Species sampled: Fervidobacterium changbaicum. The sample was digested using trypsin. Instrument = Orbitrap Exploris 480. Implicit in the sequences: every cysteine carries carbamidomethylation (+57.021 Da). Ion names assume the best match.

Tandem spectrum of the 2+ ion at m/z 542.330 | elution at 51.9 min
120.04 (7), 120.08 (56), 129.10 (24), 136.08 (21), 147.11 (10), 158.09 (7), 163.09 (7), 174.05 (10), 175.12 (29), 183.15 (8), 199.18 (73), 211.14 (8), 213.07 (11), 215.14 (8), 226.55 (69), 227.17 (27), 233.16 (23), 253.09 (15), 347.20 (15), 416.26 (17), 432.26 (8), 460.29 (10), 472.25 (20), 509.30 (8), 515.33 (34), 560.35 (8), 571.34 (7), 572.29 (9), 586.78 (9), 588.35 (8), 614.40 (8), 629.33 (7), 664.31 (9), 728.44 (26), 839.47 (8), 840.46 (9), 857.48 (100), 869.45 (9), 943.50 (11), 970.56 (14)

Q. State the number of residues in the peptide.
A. Residue count: 10.

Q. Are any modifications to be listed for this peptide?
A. No, there is none to report.

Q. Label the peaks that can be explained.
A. y1 = 175.12 | y4 = 416.26 | y5 = 515.33 | y6 = 614.40 | y7 = 728.44 | y8 = 857.48 | y9 = 970.56 | b2 = 227.17 | y1-NH3 = 158.09 | y8-H2O = 839.47 | y8-NH3 = 840.46 | a2 = 199.18

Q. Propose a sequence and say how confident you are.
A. IIENVVAVAR
Probability correct: 99%

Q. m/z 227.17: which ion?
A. Ion: b2. m/z: 227.17. Corresponds to the first 2 residues (II), charge 1+.

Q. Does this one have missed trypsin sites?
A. No site was missed.

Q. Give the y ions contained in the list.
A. y1, y4, y5, y6, y7, y8 and y9.